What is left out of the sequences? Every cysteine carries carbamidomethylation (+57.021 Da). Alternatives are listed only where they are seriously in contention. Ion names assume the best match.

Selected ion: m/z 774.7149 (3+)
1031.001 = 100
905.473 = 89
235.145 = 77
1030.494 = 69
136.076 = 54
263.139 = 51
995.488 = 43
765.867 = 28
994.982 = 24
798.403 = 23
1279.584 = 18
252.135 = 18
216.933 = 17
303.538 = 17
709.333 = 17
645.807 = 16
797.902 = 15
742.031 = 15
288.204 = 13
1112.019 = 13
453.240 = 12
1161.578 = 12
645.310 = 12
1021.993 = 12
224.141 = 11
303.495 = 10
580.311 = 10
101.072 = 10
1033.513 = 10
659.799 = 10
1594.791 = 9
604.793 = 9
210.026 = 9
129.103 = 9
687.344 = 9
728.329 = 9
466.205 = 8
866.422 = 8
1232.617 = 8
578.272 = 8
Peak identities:
288.20,y2
580.31,y4
905.47,y7
453.24,y7^2
1033.51,y8
1161.58,y9
1232.62,y10
1594.79,y13
797.90,y13^2
866.42,y14^2
994.98,y17^2
1030.49,y18^2
1112.02,y19^2
263.14,b2
728.33,b7
645.31,b12^2
709.33,b13^2
1021.99,y18-NH3^2
235.15,a2
101.07,imm Q
136.08,imm Y
645.81,b12^2 isotope
798.40,y13^2 isotope
995.49,y17^2 isotope
1031.00,y18^2 isotope
Likeliest peptide: VYAGAEHPHQAQQPEVYELR [near certain]
Elemental formula: C103H152N30O32
Monoisotopic mass: 2321.1189 Da
Precursor error: +1.7 ppm
Bond coverage: 11 of 19
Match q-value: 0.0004
Neutral mass: 2321.123 Da

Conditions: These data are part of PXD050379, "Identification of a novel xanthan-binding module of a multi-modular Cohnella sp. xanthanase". Taxonomy: Cohnella sp. Experimental condition: strain: 56 VKM B-36720; genome: JAZDQE000000000; material: culture supernatant (secretome); extract: in-gel tryptic digest. Digestion of the proteins employed trypsin. MS instrument: Q Exactive HF | fragmentation: HCD.